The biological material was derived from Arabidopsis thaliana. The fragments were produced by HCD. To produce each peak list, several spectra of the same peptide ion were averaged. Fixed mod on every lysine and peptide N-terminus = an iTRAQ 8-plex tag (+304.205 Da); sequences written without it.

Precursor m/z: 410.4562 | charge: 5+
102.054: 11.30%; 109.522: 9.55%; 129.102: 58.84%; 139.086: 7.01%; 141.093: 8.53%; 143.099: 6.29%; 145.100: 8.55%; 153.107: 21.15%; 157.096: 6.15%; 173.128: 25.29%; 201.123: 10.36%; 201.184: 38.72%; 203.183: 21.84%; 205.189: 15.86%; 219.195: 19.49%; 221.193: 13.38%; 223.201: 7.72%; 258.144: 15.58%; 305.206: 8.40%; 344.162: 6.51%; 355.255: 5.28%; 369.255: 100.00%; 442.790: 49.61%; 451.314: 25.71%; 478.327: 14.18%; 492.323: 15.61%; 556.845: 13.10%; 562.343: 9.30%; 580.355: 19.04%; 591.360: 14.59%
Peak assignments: {"y1": 451.314, "y2": 580.355, "b1^2": 369.255, "b2^2": 442.790, "b3^2": 492.323, "b4^2": 556.845, "y2-18": 562.343, "b5-18^2": 591.360, "GV-28 internal": 129.102, "GV internal": 157.096, "SL-28 internal": 173.128, "SL internal": 201.123, "SLG internal": 258.144, "imm. E": 102.054, "intact tag": 305.206}
Possible sequences:
* KFVESLGVEK (99%)
PTMs: only the fixed ones
Formula: C73[13C]21H158N21[15N]3O25
Intensity explained: 65%
Protein's organism: Arabidopsis thaliana
Residues whose order the peaks leave open: S5-V8